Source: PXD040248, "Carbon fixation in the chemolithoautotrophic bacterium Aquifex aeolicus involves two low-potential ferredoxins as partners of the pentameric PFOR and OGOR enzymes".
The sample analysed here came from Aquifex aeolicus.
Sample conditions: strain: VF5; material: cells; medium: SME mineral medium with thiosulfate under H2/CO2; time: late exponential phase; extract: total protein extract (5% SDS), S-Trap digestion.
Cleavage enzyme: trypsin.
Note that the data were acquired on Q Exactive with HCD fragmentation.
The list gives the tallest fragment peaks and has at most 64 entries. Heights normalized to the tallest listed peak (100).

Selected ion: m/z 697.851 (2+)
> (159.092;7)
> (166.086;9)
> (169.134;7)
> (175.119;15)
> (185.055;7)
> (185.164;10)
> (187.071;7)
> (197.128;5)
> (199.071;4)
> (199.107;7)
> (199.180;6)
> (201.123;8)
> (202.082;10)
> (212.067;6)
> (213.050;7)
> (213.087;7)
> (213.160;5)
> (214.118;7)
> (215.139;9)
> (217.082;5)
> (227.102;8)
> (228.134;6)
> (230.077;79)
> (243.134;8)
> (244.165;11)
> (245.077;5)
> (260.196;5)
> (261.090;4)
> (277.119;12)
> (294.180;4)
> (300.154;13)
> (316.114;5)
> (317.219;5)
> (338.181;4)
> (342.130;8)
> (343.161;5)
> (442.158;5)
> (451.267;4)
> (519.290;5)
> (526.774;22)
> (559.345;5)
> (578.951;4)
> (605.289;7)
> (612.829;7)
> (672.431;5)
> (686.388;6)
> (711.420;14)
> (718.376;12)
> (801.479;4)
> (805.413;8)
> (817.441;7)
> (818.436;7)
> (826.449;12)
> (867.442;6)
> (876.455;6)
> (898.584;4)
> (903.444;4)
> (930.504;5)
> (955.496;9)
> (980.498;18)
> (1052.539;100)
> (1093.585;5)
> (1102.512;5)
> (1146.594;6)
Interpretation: DNIPEDFLIYR (0.99)
Backbone bonds with an ion: 8 of 10
Organism: Aquifex aeolicus
Order taken from the database: D1-N2, F7-L8
Explained peaks:
> (159.092;7) ?
> (166.086;9) ?
> (169.134;7) ?
> (175.119;15) y1+
> (185.055;7) ?
> (185.164;10) ?
> (187.071;7) ?
> (197.128;5) ?
> (199.071;4) ?
> (199.107;7) internal-PE-CO
> (199.180;6) ?
> (201.123;8) ?
> (202.082;10) a2+
> (212.067;6) b2-H2O+
> (213.050;7) b2-NH3+
> (213.087;7) ?
> (213.160;5) ?
> (214.118;7) ?
> (215.139;9) ?
> (217.082;5) internal-ED-CO
> (227.102;8) internal-PE
> (228.134;6) internal-NI
> (230.077;79) b2+
> (243.134;8) ?
> (244.165;11) ?
> (245.077;5) internal-ED
> (260.196;5) ?
> (261.090;4) ?
> (277.119;12) ?
> (294.180;4) ?
> (300.154;13) ?
> (316.114;5) ?
> (317.219;5) ?
> (338.181;4) y2+
> (342.130;8) internal-PED
> (343.161;5) b3+
> (442.158;5) ?
> (451.267;4) y3+
> (519.290;5) ?
> (526.774;22) y8++
> (559.345;5) ?
> (578.951;4) ?
> (605.289;7) ?
> (612.829;7) ?
> (672.431;5) ?
> (686.388;6) ?
> (711.420;14) y5+
> (718.376;12) ?
> (801.479;4) ?
> (805.413;8) ?
> (817.441;7) ?
> (818.436;7) ?
> (826.449;12) y6+
> (867.442;6) ?
> (876.455;6) ?
> (898.584;4) ?
> (903.444;4) ?
> (930.504;5) ?
> (955.496;9) y7+
> (980.498;18) ?
> (1052.539;100) y8+
> (1093.585;5) ?
> (1102.512;5) ?
> (1146.594;6) ?